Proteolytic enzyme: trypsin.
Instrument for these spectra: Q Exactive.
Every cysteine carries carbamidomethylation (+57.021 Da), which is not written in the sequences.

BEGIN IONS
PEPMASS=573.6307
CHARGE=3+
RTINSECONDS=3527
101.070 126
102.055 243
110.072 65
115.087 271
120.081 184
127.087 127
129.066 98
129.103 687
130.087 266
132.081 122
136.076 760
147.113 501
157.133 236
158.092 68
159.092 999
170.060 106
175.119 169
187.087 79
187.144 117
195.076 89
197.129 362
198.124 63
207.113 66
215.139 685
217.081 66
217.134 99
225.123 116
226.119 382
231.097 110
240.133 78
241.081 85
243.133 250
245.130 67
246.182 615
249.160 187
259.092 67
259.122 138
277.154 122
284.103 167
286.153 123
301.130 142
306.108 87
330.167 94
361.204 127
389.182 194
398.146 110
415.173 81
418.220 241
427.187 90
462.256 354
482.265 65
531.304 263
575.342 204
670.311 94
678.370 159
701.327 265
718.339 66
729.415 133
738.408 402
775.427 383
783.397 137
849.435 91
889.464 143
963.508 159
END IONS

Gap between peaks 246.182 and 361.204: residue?
That is a gap of 115.022, so it matches aspartate (D) (residue mass 115.027).

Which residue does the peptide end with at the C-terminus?
Lysine (K)

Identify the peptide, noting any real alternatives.
1) ELVWNNPQYITDVK: 0.99

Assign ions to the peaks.
147.113 [y1], 246.182 [y2], 361.204 [y3], 462.256 [y4], 575.342 [y5], 738.408 [y6], 963.508 [y8], 482.265 [y8++], 243.133 [b2], 129.103 [y1-H2O], 130.087 [y1-NH3], 849.435 [y7-NH3], 225.123 [b2-H2O], 102.055 [a1], 215.139 [a2], 198.124 [int PQ-CO], 217.081 [int TD], 226.119 [int PQ], 249.160 [int YI-CO], 277.154 [int YI], 286.153 [int VW], 301.130 [int WN], 330.167 [int ITD], 389.182 [int PQY], 415.173 [int WNN], 718.339 [int PQYITD], 101.070 [imm Q], 136.076 [imm Y], 159.092 [imm W]